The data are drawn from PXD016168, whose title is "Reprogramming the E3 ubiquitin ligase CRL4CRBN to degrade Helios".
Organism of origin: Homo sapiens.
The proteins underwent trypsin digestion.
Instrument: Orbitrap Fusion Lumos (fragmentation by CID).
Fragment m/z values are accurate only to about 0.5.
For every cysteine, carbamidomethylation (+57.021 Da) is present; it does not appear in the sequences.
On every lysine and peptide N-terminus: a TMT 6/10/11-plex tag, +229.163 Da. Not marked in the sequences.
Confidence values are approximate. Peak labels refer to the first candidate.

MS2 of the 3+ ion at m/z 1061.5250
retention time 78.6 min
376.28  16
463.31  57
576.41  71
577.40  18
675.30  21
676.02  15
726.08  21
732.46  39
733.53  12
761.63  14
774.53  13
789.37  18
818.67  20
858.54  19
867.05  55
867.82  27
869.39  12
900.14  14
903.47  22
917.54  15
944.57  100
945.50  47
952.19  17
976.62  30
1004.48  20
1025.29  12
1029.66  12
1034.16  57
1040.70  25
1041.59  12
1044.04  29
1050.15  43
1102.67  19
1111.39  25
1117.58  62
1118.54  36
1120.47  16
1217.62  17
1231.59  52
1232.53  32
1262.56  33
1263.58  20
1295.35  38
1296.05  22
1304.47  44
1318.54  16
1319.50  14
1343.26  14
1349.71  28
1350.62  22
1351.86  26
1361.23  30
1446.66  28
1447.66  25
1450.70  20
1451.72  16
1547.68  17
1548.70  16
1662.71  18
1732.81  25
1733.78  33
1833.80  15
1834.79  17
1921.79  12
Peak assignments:
y7	944.57
y3	576.41
b8	1117.58
y2	463.31
b14 2+	867.05
b9	1231.59
y7 M+1	945.50
b23 2+	1304.47
y5	732.46
b23-H2O 2+	1295.35
b8 M+1	1118.54
y10 or y22 2+	1262.56
b9 M+1	1232.53
y17 2+	976.62
y11	1349.71
b11	1446.66
b24-H2O 2+	1351.86
b11 M+1	1447.66
b14	1732.81
b6	903.47
y11 M+1	1350.62
y12 2+	726.08
y11 2+ or y4	675.30
y14 2+	818.67
b7	1004.48
y12	1450.70
b5	789.37
y3 M+1	577.40
b15 M+1	1834.79
b12	1547.68
b16-H2O 2+	952.19
y12 M+1	1451.72
b19 2+	1120.47
b12 M+1	1548.70
b10	1318.54
y1	376.28
b15 2+	917.54
b15	1833.80
y13 2+	761.63
b10 M+1	1319.50
b12 2+	774.53
y15 2+	869.39
y5 M+1	733.53
Candidates:
#1 VDSEENTLNSQTNATSGM(+15.99)NPDGVLSK (high)
Mass error: +2.5 ppm
Bonds covered: 16 of 25
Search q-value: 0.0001
Protein match: Disks large-associated protein 5 (DLGAP5, Q15398)
Organism: Homo sapiens
Observed mass: 3181.553 Da